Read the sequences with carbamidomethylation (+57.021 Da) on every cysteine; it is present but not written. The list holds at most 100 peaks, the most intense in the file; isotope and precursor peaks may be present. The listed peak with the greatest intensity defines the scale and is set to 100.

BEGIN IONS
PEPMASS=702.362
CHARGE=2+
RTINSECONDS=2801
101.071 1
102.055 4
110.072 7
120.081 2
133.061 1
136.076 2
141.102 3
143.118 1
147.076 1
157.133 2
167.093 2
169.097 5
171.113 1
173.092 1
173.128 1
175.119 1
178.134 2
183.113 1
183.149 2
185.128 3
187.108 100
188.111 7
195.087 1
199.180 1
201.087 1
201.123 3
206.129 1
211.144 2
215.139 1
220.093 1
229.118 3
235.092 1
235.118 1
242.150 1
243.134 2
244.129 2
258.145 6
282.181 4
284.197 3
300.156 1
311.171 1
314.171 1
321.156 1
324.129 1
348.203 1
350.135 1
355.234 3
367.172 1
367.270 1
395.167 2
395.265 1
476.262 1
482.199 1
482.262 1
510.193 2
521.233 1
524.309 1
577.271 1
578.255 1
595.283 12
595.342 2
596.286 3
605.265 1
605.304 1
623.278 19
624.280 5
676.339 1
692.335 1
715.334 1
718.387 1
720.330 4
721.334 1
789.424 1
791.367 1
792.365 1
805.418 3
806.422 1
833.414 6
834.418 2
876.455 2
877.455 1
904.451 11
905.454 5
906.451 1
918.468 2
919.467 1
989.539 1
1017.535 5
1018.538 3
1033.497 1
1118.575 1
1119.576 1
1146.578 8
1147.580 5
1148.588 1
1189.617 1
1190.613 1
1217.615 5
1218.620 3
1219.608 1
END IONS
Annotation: Imm-E 102.055, Imm-H 110.072, int IA-CO 157.133, int GH-CO 167.093, y2-H2O 169.097, int AE-CO 173.092, int PI-CO 183.149, int IA 185.128, y2 187.108, y2 isotope 188.111, int GH 195.087, int AE 201.087, a2 201.123, int PI 211.144, int IE-CO 215.139, b2 229.118, int HP 235.118, int IE 243.134, y3 258.145, int PIA 282.181, b3 300.156, int AIE 314.171, int EGH 324.129, int HPI 348.203, int AEGH 395.167, int PIAI 395.265, y5-H2O 482.262, int PIAIE 524.309, a6 595.283, int PIAIEA 595.342, a6 isotope 596.286, b6-H2O 605.265, b6 623.278, b6 isotope 624.280, a7 692.335, b7 720.330, b7 isotope 721.334, a8 805.418, a8 isotope 806.422, b8 833.414, b8 isotope 834.418, a9 876.455, a9 isotope 877.455, b9 904.451, b9 isotope 905.454, b9 2nd isotope 906.451, a10 989.539, b10 1017.535, b10 isotope 1018.538, b11 1146.578, b11 isotope 1147.580, b11 2nd isotope 1148.588, a12 1189.617, a12 isotope 1190.613, b12 1217.615, b12 isotope 1218.620
Candidate sequences:
1. LDAEGHPIAIEAPA, 0.99
PTMs: none | Chemical formula: C62H98N16O21 | Calculated mass: 1402.7092 Da | Explained intensity: 84% | Bond coverage: 9 of 13 | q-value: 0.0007 | Order taken from the database: L1-D2, E4-H6, P13-A14

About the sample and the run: The specimen is from Synechococcus elongatus PCC 7942 = FACHB-805. Conditions of this sample: strain: PCC 7942; material: isolated thylakoid membranes; genotype: wild type; medium: BG11; treatment: growth light (40 µmol photons m-2 s-1); time: 14 days. Proteolysis: trypsin. The instrument was Q Exactive.